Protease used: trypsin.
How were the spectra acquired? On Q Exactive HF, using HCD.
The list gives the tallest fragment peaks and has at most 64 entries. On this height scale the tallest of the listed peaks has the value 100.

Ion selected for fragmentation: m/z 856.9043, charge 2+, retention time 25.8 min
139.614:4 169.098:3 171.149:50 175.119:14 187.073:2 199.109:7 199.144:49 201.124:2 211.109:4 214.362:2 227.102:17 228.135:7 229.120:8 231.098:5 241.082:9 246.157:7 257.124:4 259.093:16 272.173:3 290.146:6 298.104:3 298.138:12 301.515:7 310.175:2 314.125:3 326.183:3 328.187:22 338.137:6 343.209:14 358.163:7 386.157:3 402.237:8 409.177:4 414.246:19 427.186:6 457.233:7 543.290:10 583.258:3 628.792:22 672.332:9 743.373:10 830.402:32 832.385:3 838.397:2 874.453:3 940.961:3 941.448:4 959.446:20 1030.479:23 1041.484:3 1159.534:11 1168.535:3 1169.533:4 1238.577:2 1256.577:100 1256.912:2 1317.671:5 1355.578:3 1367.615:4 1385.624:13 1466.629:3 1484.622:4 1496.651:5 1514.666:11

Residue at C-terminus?
That is arginine (R).

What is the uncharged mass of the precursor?
1711.794 Da, obtained as 2 × (m/z − 1.00728).

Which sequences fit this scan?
{"VVEEPEAESAEEAPAR": "confident"}

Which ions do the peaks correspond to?
175.119 → y1+
246.157 → y2+
343.209 → y3+
414.246 → y4+
543.290 → y5+
672.332 → y6+
743.373 → y7+
830.402 → y8+
959.446 → y9+
1030.479 → y10+
1159.534 → y11+
1256.577 → y12+
628.792 → y12++
1385.624 → y13+
1514.666 → y14+
199.144 → b2+
328.187 → b3+
457.233 → b4+
1041.484 → b10+
326.183 → y3-NH3+
1238.577 → y12-H2O+
1367.615 → y13-H2O+
1496.651 → y14-H2O+
310.175 → b3-H2O+
171.149 → a2+
169.098 → internal-AP
199.109 → internal-EP-CO
201.124 → internal-VE-CO
211.109 → internal-VE-H2O
227.102 → internal-EP
229.120 → internal-VE
231.098 → internal-EE-CO
241.082 → internal-EE-H2O
259.093 → internal-EE
298.138 → internal-PEA
358.163 → internal-VEE
427.186 → internal-EPEA

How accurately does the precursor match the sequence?
From the calculated m/z, 856.9023, an error of +2.3 ppm follows.

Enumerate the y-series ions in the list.
y1, y2, y3, y4, y5, y6, y7, y8, y9, y10, y11, y12, y13 and y14.

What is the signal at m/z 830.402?
m/z 830.402 is assigned as y8+, that is, the last 8 residues (SAEEAPAR), charge 1+.